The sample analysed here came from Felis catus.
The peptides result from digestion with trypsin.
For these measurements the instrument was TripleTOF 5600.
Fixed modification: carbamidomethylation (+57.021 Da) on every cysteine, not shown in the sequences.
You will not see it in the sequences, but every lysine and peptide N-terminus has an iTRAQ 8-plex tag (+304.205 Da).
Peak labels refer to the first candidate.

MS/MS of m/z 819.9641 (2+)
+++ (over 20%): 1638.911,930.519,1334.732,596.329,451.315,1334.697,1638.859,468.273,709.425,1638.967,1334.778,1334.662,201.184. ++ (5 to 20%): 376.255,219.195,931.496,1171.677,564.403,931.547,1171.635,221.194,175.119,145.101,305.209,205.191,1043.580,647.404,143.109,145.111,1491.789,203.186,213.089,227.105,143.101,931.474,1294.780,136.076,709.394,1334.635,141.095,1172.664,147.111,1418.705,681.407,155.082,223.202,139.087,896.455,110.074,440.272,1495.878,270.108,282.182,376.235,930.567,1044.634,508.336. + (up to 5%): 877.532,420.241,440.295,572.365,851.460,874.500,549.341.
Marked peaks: y1+ +R (175.119), y9+ (930.519), y10+ +I (1043.580), y11+ +Q (1171.677), b1+ +Y (468.273), b2+ +Q (596.329), b3+ +I (709.425), b8-NH3+ (1172.664), a1+ (440.272), IPA internal (282.182), imm(Y) (136.076)
Sequence: YQIPALAQAGFR
How sure: 90%
Formula: C69[13C]7H119N20[15N]O19 | Precursor error: -3.6 ppm | Cleavages seen: 4 of 11 | Organism: Felis catus | Neutral mass: 1637.914 Da